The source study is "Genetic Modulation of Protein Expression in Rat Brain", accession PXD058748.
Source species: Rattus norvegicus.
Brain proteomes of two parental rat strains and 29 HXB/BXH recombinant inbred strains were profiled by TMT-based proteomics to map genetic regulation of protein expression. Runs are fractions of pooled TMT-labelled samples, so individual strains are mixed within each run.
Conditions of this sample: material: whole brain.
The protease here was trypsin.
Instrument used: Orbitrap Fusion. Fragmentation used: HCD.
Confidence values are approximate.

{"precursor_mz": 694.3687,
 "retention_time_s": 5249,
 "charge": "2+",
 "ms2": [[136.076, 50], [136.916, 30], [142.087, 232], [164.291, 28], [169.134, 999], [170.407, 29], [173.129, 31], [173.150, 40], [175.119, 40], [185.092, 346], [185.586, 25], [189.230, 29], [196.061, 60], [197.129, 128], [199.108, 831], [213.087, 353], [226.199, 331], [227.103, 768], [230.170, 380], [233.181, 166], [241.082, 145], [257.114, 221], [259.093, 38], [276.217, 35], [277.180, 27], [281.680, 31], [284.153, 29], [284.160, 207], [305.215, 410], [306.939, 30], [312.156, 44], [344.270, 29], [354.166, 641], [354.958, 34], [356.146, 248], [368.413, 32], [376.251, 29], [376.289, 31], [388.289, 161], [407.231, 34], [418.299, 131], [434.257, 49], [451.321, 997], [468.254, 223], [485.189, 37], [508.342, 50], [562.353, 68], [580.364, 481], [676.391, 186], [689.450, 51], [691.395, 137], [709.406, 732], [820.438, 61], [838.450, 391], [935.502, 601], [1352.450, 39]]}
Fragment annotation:
- b1, 142.087
- internal PV-CO, 169.134
- internal DP-CO, 185.092
- internal PV, 197.129
- internal PE-CO, 199.108
- internal DP, 213.087
- internal PE, 227.103
- internal EE-H2O, 241.082
- b2, 257.114
- internal EE, 259.093
- cleaved tag, 305.215
- internal DPV, 312.156
- b3, 354.166
- internal PEE, 356.146
- y1, 451.321
- y5^2, 468.254
- internal PEEE, 485.189
- y2-H2O, 562.353
- y2, 580.364
- y3-H2O, 691.395
- y3, 709.406
- y4-H2O, 820.438
- y4, 838.450
- y5, 935.502
Assignment: [Acetyl]-VDPVPEEEK[TMTpro] 99%
Modified residues: acetylation on the N-terminus and a TMTpro tag on K9; Molecular formula: C55[13C]7H99N11[15N]2O22; Theoretical neutral mass: 1386.7203 Da; Backbone bonds with an ion: 8 of 8; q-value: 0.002; Order taken from the database: none